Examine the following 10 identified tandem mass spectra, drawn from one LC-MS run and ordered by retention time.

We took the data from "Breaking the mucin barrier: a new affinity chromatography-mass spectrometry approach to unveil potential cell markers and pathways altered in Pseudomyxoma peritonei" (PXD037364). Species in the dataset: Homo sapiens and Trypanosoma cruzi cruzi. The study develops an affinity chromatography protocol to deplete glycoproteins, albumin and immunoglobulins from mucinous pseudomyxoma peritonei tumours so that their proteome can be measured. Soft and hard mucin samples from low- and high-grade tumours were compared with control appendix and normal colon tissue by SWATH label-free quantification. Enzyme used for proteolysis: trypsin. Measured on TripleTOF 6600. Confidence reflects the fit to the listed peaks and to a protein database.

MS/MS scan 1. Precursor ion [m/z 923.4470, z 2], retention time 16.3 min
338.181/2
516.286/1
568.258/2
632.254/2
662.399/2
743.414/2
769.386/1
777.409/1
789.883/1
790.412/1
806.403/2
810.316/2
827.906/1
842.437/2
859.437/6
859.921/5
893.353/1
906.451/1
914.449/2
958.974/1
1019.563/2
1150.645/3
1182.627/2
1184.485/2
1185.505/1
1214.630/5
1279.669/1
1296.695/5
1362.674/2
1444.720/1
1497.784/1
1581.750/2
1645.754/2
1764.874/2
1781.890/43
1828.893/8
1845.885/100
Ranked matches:
1. YANNSNYKNDVM[+15.9949]IRK | 0.90
Explained peaks: 662.399 y(5) | 806.403 y(13)^2+ | 810.316 b(7)-17 | 914.449 p-18^2+ | 1019.563 y(8) | 1182.627 y(9) | 1184.485 b(10) | 1279.669 y(10)-17 | 1296.695 y(10) | 1845.885 p

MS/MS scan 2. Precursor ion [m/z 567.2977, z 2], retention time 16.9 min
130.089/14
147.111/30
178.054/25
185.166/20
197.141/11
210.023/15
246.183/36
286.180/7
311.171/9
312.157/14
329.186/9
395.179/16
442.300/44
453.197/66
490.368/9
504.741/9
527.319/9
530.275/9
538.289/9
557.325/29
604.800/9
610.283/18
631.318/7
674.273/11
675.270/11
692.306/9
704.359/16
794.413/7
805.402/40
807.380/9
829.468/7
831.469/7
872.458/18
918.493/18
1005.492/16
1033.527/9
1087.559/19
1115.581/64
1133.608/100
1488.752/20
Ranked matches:
1. QSLTM[+15.9949]DPVVK | 0.99
Explained peaks: 147.111 y(1) | 246.183 y(2) | 311.171 b(3)-18 | 312.157 b(3)-17 | 329.186 b(3) | 442.300 y(4) | 557.325 y(5) | 674.273 b(6)-18 | 675.270 b(6)-17 | 704.359 y(6) | 805.402 y(7) | 918.493 y(8)

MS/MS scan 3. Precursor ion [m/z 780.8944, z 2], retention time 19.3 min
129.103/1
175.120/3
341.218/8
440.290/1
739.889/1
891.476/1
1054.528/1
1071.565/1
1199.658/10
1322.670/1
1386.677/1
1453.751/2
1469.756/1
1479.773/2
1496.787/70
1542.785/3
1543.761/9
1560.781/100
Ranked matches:
1. VM[+15.9949]DKYTFELSRR | 0.90
Explained peaks: 175.120 y(1) | 891.476 y(7)-17 | 1054.528 y(8)-17 | 1071.565 y(8) | 1199.658 y(9) | 1322.670 b(11)-64 | 1386.677 b(11) | 1560.781 p

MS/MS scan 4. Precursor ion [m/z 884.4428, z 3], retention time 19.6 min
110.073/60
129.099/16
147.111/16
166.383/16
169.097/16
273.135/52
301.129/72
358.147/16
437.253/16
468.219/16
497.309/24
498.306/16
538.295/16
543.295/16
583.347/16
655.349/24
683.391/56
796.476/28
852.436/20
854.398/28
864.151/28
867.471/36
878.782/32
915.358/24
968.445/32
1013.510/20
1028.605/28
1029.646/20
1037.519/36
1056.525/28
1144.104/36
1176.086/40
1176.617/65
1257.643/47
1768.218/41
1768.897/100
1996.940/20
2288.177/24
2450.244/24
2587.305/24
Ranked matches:
1. HYGALIGLNREQM[+15.9949]ALNHGEEQVR | 0.90
Explained peaks: 273.135 a(2) | 301.129 b(2) | 358.147 b(3) | 655.349 b(6) | 854.398 y(7) | 968.445 y(8) | 1176.086 y(21)^2+ | 1996.940 y(17) | 2450.244 y(22)-64

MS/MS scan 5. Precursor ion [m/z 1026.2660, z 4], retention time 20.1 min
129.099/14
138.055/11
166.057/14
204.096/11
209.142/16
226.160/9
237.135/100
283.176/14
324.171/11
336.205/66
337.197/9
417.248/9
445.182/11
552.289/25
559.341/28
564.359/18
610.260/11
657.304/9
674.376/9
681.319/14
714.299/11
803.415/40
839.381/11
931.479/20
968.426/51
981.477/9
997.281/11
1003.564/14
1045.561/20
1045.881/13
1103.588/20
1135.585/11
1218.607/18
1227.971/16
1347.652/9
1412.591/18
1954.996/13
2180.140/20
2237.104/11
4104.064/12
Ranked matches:
1. VHVSEEGTEPEAM[+15.9949]LQVLGPKPALPAGTEDTAKEDAANRK | 0.90
Explained peaks: 209.142 a(2) | 237.135 b(2) | 283.176 int GPK | 336.205 b(3) | 552.289 b(5) | 559.341 y(5) | 681.319 b(6) | 803.415 y(7) | 839.381 b(8) | 931.479 y(8) | 968.426 b(9) | 1045.561 y(30)^3+ | 1103.588 y(10) | 1218.607 y(11) | 1347.652 y(12) | 1412.591 b(13) | 1954.996 y(19) | 2180.140 y(21)

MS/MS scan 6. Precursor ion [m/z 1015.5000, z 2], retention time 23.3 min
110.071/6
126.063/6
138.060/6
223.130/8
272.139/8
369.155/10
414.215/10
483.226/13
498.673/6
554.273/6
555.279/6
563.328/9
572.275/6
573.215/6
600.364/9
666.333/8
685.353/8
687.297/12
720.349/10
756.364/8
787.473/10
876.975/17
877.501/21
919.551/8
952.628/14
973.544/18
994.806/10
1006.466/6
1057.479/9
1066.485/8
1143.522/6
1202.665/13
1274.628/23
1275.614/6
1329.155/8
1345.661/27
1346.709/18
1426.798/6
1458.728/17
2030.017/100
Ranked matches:
1. AEAAASALADADADLEERLK | 0.90
Explained peaks: 483.226 b(6)-18 | 572.275 b(7) | 685.353 b(8) | 787.473 y(6) | 973.544 y(8) | 1057.479 b(12) | 1274.628 y(11) | 1345.661 y(12) | 1458.728 y(13) | 2030.017 p

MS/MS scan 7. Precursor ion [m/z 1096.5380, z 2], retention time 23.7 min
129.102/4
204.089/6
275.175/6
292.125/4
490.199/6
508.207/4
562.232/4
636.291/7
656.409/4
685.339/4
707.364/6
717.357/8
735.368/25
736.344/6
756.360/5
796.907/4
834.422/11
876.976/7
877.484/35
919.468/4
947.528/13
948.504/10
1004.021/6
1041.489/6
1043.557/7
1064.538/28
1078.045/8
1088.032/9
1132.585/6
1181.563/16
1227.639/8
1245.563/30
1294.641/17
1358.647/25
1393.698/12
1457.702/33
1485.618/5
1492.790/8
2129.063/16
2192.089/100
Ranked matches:
1. AGYTDKVVIGM[+15.9949]DVAASEFFR | 0.90
Explained peaks: 292.125 b(3) | 490.199 b(5)-18 | 508.207 b(5) | 636.291 b(6) | 685.339 y(5) | 717.357 b(7)-18 | 735.368 b(7) | 756.360 y(6) | 834.422 b(8) | 947.528 b(9) | 1041.489 y(9) | 1064.538 p-64^2+ | 1088.032 p-17^2+ | 1181.563 y(11)-64 | 1245.563 y(11) | 1294.641 y(12)-64 | 1358.647 y(12) | 1457.702 y(13)

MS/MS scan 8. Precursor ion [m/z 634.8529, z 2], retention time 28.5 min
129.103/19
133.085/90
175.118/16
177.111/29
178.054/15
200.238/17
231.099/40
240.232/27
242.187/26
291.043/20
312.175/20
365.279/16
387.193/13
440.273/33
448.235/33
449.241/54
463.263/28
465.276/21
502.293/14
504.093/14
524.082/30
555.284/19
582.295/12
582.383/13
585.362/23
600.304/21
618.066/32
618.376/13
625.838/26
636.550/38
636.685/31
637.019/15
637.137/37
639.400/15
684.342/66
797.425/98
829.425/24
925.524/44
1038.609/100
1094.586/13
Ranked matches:
1. TELKLEDKHR | 0.99
Explained peaks: 175.118 y(1) | 231.099 b(2) | 242.187 int LK | 312.175 y(2) | 440.273 y(3) | 463.263 y(7)^2+ | 585.362 b(5) | 625.838 p-18^2+ | 684.342 y(5) | 797.425 y(6) | 829.425 b(7) | 925.524 y(7) | 1038.609 y(8) | 1094.586 b(9)

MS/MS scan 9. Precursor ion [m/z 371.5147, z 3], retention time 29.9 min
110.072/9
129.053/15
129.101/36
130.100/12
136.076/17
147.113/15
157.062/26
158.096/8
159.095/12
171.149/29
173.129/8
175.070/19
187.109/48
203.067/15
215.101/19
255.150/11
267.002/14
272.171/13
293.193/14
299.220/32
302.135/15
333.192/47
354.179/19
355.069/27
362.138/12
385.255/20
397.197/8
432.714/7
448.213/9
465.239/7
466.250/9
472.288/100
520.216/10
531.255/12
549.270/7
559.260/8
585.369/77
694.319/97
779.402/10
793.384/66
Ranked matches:
1. SDVVYTDWK | 0.99
Explained peaks: 129.101 y(1)-18 | 136.076 Imm-Y | 147.113 y(1) | 175.070 a(2) | 203.067 b(2) | 302.135 b(3) | 333.192 y(2) | 397.197 y(6)-18^2+ | 448.213 y(3) | 531.255 y(4)-18 | 549.270 y(4) | 694.319 y(5)-18 | 793.384 y(6)-18

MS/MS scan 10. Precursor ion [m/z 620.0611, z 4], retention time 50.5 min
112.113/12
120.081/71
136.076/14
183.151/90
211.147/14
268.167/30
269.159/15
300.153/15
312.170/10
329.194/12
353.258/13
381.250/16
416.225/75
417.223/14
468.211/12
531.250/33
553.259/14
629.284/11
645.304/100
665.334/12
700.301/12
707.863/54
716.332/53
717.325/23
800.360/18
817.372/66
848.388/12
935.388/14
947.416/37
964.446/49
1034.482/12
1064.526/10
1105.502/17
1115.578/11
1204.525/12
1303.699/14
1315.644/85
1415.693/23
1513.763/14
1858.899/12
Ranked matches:
1. SLGISPFHEFAEVVFTANDSGPR | 0.90
Explained peaks: 120.081 Imm-F | 300.153 int AEV | 312.170 y(3)-17 | 329.194 y(3) | 416.225 y(4) | 531.250 y(5) | 645.304 y(6) | 707.863 b(13)^2+ | 716.332 y(7) | 800.360 y(8)-17 | 817.372 y(8) | 947.416 y(9)-17 | 964.446 y(9) | 1315.644 b(12) | 1513.763 b(14)